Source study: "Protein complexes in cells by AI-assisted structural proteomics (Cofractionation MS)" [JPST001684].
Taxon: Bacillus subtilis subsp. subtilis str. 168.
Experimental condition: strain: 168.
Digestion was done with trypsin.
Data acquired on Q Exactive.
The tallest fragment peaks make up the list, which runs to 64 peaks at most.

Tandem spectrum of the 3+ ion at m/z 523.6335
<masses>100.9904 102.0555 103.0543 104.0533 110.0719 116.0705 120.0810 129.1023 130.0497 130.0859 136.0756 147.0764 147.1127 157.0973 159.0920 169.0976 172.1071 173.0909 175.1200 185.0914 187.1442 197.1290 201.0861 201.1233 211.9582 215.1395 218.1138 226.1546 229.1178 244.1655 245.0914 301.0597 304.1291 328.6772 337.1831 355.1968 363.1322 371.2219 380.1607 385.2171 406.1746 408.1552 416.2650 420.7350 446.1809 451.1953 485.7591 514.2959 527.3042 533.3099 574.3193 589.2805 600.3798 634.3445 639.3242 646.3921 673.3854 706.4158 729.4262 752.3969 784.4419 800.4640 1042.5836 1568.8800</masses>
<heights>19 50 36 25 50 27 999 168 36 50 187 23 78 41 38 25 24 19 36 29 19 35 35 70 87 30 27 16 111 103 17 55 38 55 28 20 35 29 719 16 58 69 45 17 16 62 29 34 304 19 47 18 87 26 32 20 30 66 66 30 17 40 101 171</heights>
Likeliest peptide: RRVDELAEALNLR(me)
ID confidence: 85%
Also possible: something else (15%)
Modifications: methylation on R13
Elemental formula: C66H117N23O21
Theoretical neutral mass: 1567.8794 Da
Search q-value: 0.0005
Taxon: Bacillus subtilis
Neutral mass: 1567.879 Da
Order taken from the database: R1-D4, A9-L10, L12-R13
Annotation: 102.0555: immonium E | 172.1071: y1-NH3 | 328.6772: b5 2+ | 385.2171: b6 2+ | 416.2650: y3 | 420.7350: b7 2+ | 527.3042: b4 | 600.3798: y5 | 634.3445: b11 2+ | 639.3242: b5-NH3 | 729.4262: y6 | 752.3969: b6-NH3 | 800.4640: y7 | 1042.5836: y9 | 1568.8800: precursor